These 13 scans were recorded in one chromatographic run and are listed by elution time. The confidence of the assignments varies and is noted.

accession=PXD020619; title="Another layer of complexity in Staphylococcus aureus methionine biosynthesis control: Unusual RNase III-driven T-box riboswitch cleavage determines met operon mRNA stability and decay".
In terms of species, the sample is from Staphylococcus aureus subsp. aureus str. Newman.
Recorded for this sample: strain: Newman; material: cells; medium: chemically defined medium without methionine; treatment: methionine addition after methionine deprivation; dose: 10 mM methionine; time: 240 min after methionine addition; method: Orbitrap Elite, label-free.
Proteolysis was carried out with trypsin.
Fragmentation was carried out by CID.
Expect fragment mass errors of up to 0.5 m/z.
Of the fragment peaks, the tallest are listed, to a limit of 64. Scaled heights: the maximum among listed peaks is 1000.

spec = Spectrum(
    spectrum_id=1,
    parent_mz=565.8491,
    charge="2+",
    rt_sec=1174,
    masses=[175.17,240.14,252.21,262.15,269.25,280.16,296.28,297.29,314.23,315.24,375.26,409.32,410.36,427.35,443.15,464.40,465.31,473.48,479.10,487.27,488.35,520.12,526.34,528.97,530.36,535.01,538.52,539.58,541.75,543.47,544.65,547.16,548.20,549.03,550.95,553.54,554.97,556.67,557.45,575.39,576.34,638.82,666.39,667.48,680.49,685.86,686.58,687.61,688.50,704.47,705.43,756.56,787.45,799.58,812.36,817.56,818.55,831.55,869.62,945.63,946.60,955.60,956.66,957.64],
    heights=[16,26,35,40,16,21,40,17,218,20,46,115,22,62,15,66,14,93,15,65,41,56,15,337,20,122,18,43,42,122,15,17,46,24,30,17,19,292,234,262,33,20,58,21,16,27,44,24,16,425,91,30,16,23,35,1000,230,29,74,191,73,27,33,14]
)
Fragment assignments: 175.17 = y1 +R, 262.15 = y2 +S, 375.26 = y3 +L, 575.39 = y5 +SL, 704.47 = y6 +E, 817.56 = y7 +I, 945.63 = y8 +K, 473.48 = y8²⁺, 314.23 = b2 +[Carbamidomethyl]-KK, 427.35 = b3 +I, 756.56 = b6 +ESL, 869.62 = b7 +L, 956.66 = b8 +S, 799.58 = y7-H2O, 296.28 = b2-H2O, 409.32 = b3-H2O, 556.67 = p-H2O²⁺, 576.34 = y5+i, 705.43 = y6+i, 818.55 = y7+i, 946.60 = y8+i, 957.64 = b8+i
Candidate: [Carbamidomethyl]-KKIESLLSR - 85%
Modified residues: carbamidomethylation on the N-terminus
Calculated mass: 1129.6819 Da
Cleavages seen: 7 of 8
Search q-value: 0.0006

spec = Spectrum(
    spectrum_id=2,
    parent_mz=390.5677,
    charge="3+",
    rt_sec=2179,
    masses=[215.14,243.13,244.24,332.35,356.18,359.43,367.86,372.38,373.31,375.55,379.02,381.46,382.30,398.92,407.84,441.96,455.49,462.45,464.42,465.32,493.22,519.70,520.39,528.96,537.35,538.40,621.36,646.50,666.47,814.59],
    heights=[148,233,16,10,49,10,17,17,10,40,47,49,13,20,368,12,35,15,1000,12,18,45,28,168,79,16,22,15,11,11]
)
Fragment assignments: 407.84 = y7²⁺, 464.42 = y8²⁺ +L, 528.96 = y9²⁺ +E, 243.13 = b2 +LE, 356.18 = b3 +L, 398.92 = y7-H2O²⁺, 455.49 = y8-H2O²⁺, 519.70 = y9-H2O²⁺, 215.14 = a2
Candidate: LELPASNIK[Carbamidomethyl]K - 65%; LELPASNIKK[Carbamidomethyl] - 5%

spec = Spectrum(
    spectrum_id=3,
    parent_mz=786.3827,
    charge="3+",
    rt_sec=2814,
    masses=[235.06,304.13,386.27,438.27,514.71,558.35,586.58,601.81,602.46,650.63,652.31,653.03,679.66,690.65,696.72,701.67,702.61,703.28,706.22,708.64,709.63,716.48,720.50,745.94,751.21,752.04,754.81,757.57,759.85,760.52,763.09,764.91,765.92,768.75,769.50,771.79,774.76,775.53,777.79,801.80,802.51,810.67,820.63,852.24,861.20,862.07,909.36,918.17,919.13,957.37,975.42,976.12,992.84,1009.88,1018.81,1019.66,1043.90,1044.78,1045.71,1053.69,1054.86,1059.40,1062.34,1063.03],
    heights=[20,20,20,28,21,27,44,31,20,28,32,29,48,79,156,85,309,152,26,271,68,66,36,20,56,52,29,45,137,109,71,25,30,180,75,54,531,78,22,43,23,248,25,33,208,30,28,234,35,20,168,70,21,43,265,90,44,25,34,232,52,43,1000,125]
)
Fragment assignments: 701.67 = y5, 601.81 = y10²⁺, 652.31 = y11²⁺ +T, 759.85 = y13²⁺ +TN, 810.67 = y14²⁺ +T, 861.20 = y15²⁺ +T, 918.17 = y16²⁺ +N, 975.42 = y17²⁺ +N, 1018.81 = y18²⁺ +S, 1062.34 = y19²⁺ +S, 708.64 = y19³⁺, 235.06 = b2 +SF, 702.61 = y19-H2O³⁺, 304.13 = b3-H2O
Candidate: SFSSNNTTTNTSSNNVDILK[Carbamidomethyl]R - 60%; SFSSNNTTTNTSSNNVD[Carbamidomethyl]ILKR - 5%

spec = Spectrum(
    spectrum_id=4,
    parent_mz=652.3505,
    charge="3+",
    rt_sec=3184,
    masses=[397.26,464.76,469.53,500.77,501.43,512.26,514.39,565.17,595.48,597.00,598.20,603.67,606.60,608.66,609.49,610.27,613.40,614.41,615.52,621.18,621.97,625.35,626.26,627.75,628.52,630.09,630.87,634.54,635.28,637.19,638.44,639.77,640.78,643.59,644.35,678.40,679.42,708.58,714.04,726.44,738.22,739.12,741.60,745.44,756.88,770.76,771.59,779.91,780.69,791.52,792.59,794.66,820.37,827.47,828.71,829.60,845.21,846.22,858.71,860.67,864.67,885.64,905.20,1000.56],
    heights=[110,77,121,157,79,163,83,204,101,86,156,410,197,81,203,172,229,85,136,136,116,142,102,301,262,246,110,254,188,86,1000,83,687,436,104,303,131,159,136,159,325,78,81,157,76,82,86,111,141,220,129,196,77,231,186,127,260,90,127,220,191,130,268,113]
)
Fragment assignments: 397.26 = y3 +LHK, 512.26 = y4 +D, 613.40 = y5 +T, 726.44 = y6 +L, 827.47 = y7 +T, 514.39 = b4, 643.59 = b5 +E, 1000.56 = b8 +ELD, 500.77 = b8²⁺, 565.17 = b9²⁺ +Q, 615.52 = b10²⁺ +T, 779.91 = b13²⁺ +LTD, 905.20 = b15²⁺ +LH, 603.67 = b15³⁺, 885.64 = y15²⁺ or b7, 614.41 = y5+i
Candidate: [Carbamidomethyl]-KISKEELDQTLTDLHK - 50%; K[Carbamidomethyl]ISKEELDQTLTDLHK - 15%

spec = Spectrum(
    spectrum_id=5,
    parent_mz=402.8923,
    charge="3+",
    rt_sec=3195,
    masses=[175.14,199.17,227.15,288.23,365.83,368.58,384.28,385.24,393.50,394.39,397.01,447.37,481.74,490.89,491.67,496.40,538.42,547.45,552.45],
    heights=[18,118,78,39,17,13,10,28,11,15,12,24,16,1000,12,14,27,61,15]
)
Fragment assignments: 447.37 = y7²⁺, 490.89 = y8²⁺ +S, 547.45 = y9²⁺ +I, 227.15 = b2 +LI, 538.42 = y9-H2O²⁺, 199.17 = a2
Candidate: LISYYAALHR - 99%
Modified residues: none
Calculated mass: 1205.6557 Da
Cleavages seen: 3 of 9
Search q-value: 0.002

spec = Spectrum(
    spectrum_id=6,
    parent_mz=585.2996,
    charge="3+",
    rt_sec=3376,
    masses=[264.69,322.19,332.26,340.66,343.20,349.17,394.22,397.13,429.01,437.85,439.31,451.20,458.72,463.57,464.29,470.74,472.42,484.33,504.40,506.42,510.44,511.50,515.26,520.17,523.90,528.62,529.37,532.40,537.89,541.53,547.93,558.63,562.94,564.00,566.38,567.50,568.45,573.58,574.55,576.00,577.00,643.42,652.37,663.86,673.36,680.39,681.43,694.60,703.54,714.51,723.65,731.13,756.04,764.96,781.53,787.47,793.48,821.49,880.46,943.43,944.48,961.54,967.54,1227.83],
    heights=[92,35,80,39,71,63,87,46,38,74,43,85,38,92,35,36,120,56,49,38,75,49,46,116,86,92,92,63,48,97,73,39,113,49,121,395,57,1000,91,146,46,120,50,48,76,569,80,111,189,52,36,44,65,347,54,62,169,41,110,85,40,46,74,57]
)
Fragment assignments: 451.20 = y3 +YIR, 566.38 = y4 +D, 680.39 = y5 +N, 793.48 = y6 +I, 880.46 = y7 +S, 967.54 = y8 +S, 484.33 = y8²⁺, 541.53 = y9²⁺ +N, 703.54 = y12²⁺ +PQV, 349.17 = b2 +[Carbamidomethyl]-YK, 673.36 = b5 +PQV, 787.47 = b6 +N, 394.22 = b6²⁺, 437.85 = b7²⁺ +S, 961.54 = b8 +S, 537.89 = b9²⁺ +I, 652.37 = b11²⁺ +ND, 694.60 = y12-H2O²⁺, 943.43 = b8-H2O, 472.42 = b8-H2O²⁺, 643.42 = b11-H2O²⁺, 681.43 = y5+i
Candidate: [Carbamidomethyl]-YKPQVNSSINDYIR - 45%; YK[Carbamidomethyl]PQVNSSINDYIR - 25%

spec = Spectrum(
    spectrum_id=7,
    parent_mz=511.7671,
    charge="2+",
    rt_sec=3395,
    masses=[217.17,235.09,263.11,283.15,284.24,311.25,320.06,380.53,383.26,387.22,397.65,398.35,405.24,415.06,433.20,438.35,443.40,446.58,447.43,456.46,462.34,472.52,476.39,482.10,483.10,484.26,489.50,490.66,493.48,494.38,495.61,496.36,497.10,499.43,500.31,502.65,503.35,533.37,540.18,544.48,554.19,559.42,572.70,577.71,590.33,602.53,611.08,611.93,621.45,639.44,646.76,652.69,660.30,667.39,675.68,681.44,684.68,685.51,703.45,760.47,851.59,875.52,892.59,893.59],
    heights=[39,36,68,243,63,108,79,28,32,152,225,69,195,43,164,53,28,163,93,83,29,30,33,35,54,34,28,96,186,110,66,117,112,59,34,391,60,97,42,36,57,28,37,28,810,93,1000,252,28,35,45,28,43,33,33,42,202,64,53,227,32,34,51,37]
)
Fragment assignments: 533.37 = y5, 590.33 = y6 +G, 703.45 = y7 +I, 760.47 = y8 +G, 875.52 = y9 +N[Deamidated], 263.11 = b2 +FN[Deamidated], 320.06 = b3 +G, 433.20 = b4 +I, 235.09 = a2, 405.24 = a4, 502.65 = p-H2O²⁺
Candidate: FN[Deamidated]GIGSSALR - 99%
Modified residues: deamidation on N2
Calculated mass: 1021.5193 Da
Cleavages seen: 5 of 9
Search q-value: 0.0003

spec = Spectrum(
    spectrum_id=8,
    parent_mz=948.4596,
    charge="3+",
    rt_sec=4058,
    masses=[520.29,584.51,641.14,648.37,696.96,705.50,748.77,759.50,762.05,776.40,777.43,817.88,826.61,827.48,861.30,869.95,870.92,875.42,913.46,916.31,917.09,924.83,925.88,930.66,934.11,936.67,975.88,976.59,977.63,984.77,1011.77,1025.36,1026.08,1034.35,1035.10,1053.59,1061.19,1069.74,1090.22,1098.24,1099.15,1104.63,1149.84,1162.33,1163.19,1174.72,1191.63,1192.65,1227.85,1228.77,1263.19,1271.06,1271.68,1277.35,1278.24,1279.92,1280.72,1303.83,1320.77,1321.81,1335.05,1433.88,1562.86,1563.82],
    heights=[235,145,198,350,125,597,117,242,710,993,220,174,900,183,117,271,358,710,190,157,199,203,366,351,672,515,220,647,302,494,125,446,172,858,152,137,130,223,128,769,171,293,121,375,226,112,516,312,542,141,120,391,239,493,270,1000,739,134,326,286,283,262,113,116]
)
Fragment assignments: 520.29 = y4, 648.37 = y5 +Q, 776.40 = y6 +Q, 875.42 = y7 +V, 976.59 = y8 +T, 1104.63 = y9 +Q, 1191.63 = y10 +S, 1320.77 = y11 +E, 1433.88 = y12 +I, 1562.86 = y13 +E, 1069.74 = y18²⁺, 1149.84 = y19²⁺ +C[Carbamidomethyl], 1279.92 = y21²⁺ +PY, 1053.59 = b9, 584.51 = b10²⁺ +N, 641.14 = b11²⁺ +I, 762.05 = b13²⁺ +EI, 826.61 = b14²⁺ +E, 869.95 = b15²⁺ +S, 934.11 = b16²⁺ +Q, 984.77 = b17²⁺ +T, 1034.35 = b18²⁺ +V, 1098.24 = b19²⁺ +Q, 1162.33 = b20²⁺ +Q, 1227.85 = b21²⁺ +M, 1277.35 = b22²⁺ +V, 759.50 = y6-NH3, 1174.72 = y10-NH3, 705.50 = b12²⁺ or b6, 777.43 = y6+i, 977.63 = y8+i, 1192.65 = y10+i, 1321.81 = y11+i, 1563.82 = y13+i
Candidate: VGKPYC[Carbamidomethyl]PNHNIEIESQTVQQMVDR with an M+1 precursor - 95%
Modified residues: carbamidomethylation on C6
Calculated mass: 2841.3538 Da
Cleavages seen: 17 of 23
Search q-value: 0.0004

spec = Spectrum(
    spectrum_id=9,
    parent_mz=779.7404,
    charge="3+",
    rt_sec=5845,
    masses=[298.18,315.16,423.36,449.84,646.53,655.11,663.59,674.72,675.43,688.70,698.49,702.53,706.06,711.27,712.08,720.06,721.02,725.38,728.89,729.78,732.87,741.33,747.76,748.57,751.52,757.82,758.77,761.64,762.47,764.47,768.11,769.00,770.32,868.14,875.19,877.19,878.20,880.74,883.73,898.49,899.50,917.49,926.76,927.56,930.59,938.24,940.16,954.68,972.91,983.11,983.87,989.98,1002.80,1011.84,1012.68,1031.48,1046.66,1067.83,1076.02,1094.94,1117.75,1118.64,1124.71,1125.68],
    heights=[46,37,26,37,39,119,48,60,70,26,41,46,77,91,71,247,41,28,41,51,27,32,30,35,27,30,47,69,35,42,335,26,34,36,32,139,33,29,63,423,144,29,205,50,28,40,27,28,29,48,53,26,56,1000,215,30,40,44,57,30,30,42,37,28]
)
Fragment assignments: 702.53 = y6, 898.49 = y8 +PV, 877.19 = y15²⁺, 926.76 = y16²⁺ +V, 315.16 = b2 +WQ, 1117.75 = b9, 663.59 = b11²⁺ +AH, 720.06 = b12²⁺ +L, 768.11 = b13²⁺ +P, 875.19 = b15²⁺ +VN, 711.27 = b12-H2O²⁺, 1011.84 = y9 or y18²⁺, 899.50 = y8+i
Candidate: WQGLVEEFKAHLPVNENTPK with an M+1 precursor - 80%; WQGLVEEFKAHLPVN[Deamidated]ENTPK - 10%; WQGLVEEFKAHLPVNEN[Deamidated]TPK - 5%

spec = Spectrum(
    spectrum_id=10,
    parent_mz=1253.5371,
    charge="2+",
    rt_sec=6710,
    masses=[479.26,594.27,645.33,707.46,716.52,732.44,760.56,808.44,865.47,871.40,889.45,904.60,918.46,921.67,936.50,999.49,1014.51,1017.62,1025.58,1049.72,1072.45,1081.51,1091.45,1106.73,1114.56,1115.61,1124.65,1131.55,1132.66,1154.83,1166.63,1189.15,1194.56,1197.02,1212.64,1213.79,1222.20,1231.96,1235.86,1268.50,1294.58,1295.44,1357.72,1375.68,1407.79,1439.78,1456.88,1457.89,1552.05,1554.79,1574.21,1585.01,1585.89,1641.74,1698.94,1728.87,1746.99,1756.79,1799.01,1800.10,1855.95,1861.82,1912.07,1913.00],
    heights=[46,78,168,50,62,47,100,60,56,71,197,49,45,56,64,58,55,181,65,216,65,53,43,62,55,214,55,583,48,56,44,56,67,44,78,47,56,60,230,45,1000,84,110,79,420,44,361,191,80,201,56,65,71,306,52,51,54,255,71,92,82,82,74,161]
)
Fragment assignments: 645.33 = y5, 760.56 = y6 +D, 889.45 = y7 +E, 1017.62 = y8 +Q, 1131.55 = y9 +N, 1294.58 = y10 +Y, 1407.79 = y11 +I, 1554.79 = y12 +F, 1641.74 = y13 +S, 1756.79 = y14 +D, 1855.95 = y15 +V, 1913.00 = y16 +G, 1014.51 = y17²⁺ +N[Deamidated], 1115.61 = y19²⁺ +SD, 1197.02 = y20²⁺ +Y, 479.26 = b4, 594.27 = b5 +N[Deamidated], 865.47 = b8 +GVD, 1212.64 = b11 +SFI, 1375.68 = b12 +Y, 1861.82 = b16, 871.40 = y7-H2O, 999.49 = y8-H2O, 1114.56 = y9-NH3, 732.44 = b7-H2O, 1081.51 = b10-H2O, 1194.56 = b11-H2O, 1357.72 = b12-H2O, 1728.87 = b15-H2O, 1132.66 = y9+i, 1213.79 = b11+i, 1295.44 = y10+i
Candidate: LYSDN[Deamidated]GVDSFIYNQEDGYSYR - 98%
Modified residues: deamidation on N5
Calculated mass: 2505.0608 Da
Cleavages seen: 15 of 20
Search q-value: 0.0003

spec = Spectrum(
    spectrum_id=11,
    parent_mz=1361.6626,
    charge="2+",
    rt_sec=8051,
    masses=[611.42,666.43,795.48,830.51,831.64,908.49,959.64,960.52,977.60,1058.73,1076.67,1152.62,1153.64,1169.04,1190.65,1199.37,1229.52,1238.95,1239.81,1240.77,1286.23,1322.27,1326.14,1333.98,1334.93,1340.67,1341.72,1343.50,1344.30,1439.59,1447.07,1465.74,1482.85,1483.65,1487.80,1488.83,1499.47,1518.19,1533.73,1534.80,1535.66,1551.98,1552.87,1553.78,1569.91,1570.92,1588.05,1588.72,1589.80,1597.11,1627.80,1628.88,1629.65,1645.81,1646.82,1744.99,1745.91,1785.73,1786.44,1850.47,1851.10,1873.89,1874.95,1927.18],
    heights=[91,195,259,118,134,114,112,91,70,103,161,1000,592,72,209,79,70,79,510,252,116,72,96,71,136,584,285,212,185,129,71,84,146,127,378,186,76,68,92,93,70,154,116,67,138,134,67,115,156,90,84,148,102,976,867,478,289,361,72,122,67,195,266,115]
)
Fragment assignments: 666.43 = y5, 795.48 = y6 +E, 908.49 = y7 +I, 1152.62 = y9 +PF, 1239.81 = y10 +S, 1340.67 = y11 +T, 1487.80 = y12 +F, 1588.72 = y13 +T, 1645.81 = y14 +G, 1744.99 = y15 +V, 1873.89 = y16 +E, 1169.04 = y20²⁺, 977.60 = b9, 1076.67 = b10 +V, 1482.85 = b14, 1569.91 = b15 +S, 1927.18 = b18 +PFI, 1627.80 = y14-H2O, 1628.88 = y14-NH3, 611.42 = b6-NH3, 830.51 = b8-H2O, 831.64 = b8-NH3, 959.64 = b9-H2O, 1058.73 = b10-H2O, 1465.74 = b14-NH3, 1153.64 = y9+i, 1240.77 = y10+i, 1341.72 = y11+i, 1488.83 = y12+i, 1570.92 = b15+i, 1646.82 = y14+i, 1745.91 = y15+i, 1874.95 = y16+i
Candidate: TALVENGYEVGTFTSPFIETFNER with an M+1 precursor - 99%
Modified residues: none
Calculated mass: 2720.2970 Da
Cleavages seen: 12 of 23
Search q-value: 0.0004

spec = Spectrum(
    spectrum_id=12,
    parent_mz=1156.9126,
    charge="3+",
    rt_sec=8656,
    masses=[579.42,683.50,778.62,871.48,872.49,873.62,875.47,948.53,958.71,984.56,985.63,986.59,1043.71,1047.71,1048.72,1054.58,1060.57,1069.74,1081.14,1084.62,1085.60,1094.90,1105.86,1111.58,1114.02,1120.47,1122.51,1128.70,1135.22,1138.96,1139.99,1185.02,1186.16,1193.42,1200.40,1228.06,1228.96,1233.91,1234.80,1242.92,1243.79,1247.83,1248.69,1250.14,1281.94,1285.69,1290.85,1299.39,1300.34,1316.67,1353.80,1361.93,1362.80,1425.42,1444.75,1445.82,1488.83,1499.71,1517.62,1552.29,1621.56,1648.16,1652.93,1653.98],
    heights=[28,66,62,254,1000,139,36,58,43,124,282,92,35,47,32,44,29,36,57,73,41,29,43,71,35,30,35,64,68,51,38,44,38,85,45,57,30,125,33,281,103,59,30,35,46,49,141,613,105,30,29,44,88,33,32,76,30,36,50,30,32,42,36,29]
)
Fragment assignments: 872.49 = y8, 985.63 = y9 +I, 1084.62 = y10 +V, 1247.83 = y11 +Y, 1362.80 = y12 +D, 778.62 = b7, 1047.71 = b10 +GIV, 1652.93 = b15, 875.47 = b16²⁺ +P, 1111.58 = b20²⁺, 1193.42 = b21²⁺ +Y, 1242.92 = b22²⁺ +V, 1299.39 = b23²⁺ +I, 1233.91 = b22-H2O²⁺, 873.62 = y8+i, 986.59 = y9+i, 1048.72 = b10+i, 1085.60 = y10+i, 1248.69 = y11+i, 1653.98 = b15+i
Candidate: KLNIPIVGIVDTNC[Carbamidomethyl]DPDEIDYVIPAN[Deamidated]DDAIR - 80%

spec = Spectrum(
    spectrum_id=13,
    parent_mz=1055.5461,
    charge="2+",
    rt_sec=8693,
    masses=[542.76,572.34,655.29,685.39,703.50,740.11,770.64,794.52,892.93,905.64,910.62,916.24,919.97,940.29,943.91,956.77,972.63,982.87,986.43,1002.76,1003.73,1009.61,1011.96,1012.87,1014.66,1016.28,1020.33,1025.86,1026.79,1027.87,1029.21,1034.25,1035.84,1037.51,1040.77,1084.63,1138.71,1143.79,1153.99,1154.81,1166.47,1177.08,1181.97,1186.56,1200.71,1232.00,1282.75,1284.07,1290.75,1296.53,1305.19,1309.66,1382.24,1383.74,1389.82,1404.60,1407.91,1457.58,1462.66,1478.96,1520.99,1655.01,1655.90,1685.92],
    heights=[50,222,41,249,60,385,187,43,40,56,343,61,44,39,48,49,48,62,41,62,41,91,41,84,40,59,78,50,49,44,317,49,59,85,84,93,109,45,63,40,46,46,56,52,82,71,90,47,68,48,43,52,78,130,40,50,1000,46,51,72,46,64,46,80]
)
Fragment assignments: 910.62 = y7, 1009.61 = y8 +V, 1138.71 = y9 +E, 1407.91 = y12 +PTA, 1520.99 = y13 +I, 703.50 = b6, 972.63 = b9 +PTA, 1200.71 = b11 +EV, 1389.82 = y12-H2O, 572.34 = b5-H2O, 685.39 = b6-H2O, 1084.63 = b10-NH3
Candidate: [Delta:H(2)C(2)]-EGLYTIPTAEVPLTNFYR - 35%